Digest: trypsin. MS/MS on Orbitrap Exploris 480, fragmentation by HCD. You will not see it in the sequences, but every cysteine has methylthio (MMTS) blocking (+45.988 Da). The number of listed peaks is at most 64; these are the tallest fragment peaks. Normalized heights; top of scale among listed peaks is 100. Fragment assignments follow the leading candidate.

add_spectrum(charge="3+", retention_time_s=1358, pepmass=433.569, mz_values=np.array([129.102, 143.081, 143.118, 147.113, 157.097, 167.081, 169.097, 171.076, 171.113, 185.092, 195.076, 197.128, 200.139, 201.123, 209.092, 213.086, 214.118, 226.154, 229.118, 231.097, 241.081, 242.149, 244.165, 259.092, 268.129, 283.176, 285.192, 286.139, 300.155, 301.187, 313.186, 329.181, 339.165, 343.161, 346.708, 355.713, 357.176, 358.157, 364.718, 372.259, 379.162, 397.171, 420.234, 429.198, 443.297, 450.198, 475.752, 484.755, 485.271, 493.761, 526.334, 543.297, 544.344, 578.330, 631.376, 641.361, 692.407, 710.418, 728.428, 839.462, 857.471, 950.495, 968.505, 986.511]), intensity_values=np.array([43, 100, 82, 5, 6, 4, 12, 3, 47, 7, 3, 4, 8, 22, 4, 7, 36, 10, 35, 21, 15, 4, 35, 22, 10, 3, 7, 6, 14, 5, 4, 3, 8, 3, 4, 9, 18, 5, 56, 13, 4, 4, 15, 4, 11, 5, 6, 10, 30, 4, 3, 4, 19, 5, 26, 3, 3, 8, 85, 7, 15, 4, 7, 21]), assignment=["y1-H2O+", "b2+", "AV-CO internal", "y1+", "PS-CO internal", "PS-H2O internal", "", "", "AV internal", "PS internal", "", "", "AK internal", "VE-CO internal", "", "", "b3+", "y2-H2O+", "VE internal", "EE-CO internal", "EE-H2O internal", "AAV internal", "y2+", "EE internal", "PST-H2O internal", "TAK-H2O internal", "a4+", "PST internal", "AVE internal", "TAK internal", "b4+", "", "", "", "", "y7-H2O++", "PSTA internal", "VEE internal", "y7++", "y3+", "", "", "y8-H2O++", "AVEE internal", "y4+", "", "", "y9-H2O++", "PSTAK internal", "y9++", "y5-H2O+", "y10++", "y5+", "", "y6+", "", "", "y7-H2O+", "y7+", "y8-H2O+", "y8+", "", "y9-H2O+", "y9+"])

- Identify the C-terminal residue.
  The residue is lysine (K).

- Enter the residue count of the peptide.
  The peptide is 13 residues long.

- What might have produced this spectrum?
  AAAVEEPSTAKPK
Reliability: 99%

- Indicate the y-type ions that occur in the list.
  y1, y2, y3, y4, y5, y6, y7, y8, y9 and y10.